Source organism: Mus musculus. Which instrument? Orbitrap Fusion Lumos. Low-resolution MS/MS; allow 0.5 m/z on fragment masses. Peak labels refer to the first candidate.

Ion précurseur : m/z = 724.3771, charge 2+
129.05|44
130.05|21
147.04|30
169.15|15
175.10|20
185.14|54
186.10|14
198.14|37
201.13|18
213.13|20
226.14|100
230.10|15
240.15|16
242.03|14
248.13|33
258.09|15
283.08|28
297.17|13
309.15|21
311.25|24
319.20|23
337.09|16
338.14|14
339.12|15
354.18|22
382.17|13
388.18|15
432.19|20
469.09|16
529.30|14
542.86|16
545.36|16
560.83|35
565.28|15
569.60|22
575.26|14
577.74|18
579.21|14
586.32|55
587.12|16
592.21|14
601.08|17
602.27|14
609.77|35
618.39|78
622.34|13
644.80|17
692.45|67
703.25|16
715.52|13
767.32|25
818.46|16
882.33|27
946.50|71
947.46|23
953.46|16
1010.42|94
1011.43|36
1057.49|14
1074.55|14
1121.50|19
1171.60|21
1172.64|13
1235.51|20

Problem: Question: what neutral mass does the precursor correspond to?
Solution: Multiplying (m/z − 1.00728) by 2 gives a neutral mass of 1446.740 Da.

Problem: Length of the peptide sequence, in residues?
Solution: Its length is 14 residues.

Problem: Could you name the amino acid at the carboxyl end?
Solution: K (lysine).

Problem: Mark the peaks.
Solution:
y1 147.04
y2 248.13
y3 319.20
y4 432.19
y5 579.21
y7 767.32
y8 882.33
y9 953.46
y10 1010.42
y12 1235.51
y12^2 618.39
b2 213.13
y1-H2O 129.05
y2-H2O 230.10
y11-NH3 1121.50
y11-H2O^2 560.83
a2 185.14
precursor-H2O^2 715.52
y10 iso1 1011.43

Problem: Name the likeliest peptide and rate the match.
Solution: {"VIPQGADSTM(ox)LATK": "firm, 99%"}

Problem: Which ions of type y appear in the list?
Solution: y1, y2, y3, y4, y5, y7, y8, y9, y10 and y12.